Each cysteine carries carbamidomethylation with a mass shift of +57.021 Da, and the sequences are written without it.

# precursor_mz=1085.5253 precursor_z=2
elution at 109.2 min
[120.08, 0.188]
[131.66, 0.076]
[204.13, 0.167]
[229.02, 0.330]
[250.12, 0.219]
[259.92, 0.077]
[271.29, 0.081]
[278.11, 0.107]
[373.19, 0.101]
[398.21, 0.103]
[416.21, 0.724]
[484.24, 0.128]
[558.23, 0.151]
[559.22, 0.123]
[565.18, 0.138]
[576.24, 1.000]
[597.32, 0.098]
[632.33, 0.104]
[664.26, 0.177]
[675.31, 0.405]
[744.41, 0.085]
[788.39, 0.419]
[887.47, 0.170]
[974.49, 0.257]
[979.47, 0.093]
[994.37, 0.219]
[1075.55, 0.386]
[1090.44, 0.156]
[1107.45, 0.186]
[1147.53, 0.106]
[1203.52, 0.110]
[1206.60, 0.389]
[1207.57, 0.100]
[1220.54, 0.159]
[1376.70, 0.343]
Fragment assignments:
204.13,y2
416.21,y4
576.24,y5
675.31,y6
788.39,y7
887.47,y8
974.49,y9
1075.55,y10
1206.60,y11
398.21,y4-H2O
558.23,y5-H2O
559.22,y5-NH3
278.11,internal GYG
373.19,internal LVC
Proposed peptide: VAQGYGSLGMMTSVLVCPDGK
How sure: very likely, 90%
Modifications: only the fixed ones; Elemental formula: C92H152N24O30S3; Theoretical neutral mass: 2169.0268 Da; Precursor error: +4.2 ppm; Backbone bonds with an ion: 9 of 20; Protein: Isocitrate dehydrogenase [NADP] cytoplasmic (IDH1, O75874); Protein positions: 281-301; Taxon: Homo sapiens; Measured neutral mass: 2169.036 Da; Termini: one end was not made by the enzyme; Order taken from the database: V1-M10, P18-D19, G20-K21

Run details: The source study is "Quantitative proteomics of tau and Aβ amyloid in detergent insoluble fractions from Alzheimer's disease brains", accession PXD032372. The sample originates from Homo sapiens. For digestion, trypsin was used. Note that the data were acquired on Orbitrap Eclipse with HCD fragmentation.